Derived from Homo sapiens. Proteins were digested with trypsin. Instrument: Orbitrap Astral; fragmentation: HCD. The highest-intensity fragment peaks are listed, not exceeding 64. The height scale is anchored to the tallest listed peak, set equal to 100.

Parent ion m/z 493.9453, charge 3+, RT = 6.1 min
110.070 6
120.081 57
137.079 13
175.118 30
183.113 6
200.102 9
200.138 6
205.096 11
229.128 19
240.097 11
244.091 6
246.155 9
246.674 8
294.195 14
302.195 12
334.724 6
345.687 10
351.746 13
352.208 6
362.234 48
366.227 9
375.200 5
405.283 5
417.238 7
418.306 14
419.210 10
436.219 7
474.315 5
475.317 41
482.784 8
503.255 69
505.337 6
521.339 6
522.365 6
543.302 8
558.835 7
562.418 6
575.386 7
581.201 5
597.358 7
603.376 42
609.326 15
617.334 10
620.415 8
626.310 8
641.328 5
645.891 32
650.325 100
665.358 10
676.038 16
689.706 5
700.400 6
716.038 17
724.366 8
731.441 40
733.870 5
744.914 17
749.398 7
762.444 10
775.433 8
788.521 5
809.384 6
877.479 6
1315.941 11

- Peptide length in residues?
  Residue count: 11.

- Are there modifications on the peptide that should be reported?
  Yes. Modification list: a TMTpro tag on the N-terminus.

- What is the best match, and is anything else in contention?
  1. (+304.21)-GIQQVFGAEAR: confident, 99%

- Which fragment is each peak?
  - immonium F, 120.081
- y1, 175.118
- internal FG, 205.096
- y2-NH3, 229.128
- y2, 246.155
- b1, 362.234
- y3, 375.200
- b2, 475.317
- y5, 503.255
- a3, 575.386
- b3, 603.376
- y6, 650.325
- b4, 731.441
- y7, 749.398

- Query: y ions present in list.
  y1, y2, y3, y5, y6 and y7.

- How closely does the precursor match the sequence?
  The error is -1.7 ppm relative to the theoretical m/z of 493.9461.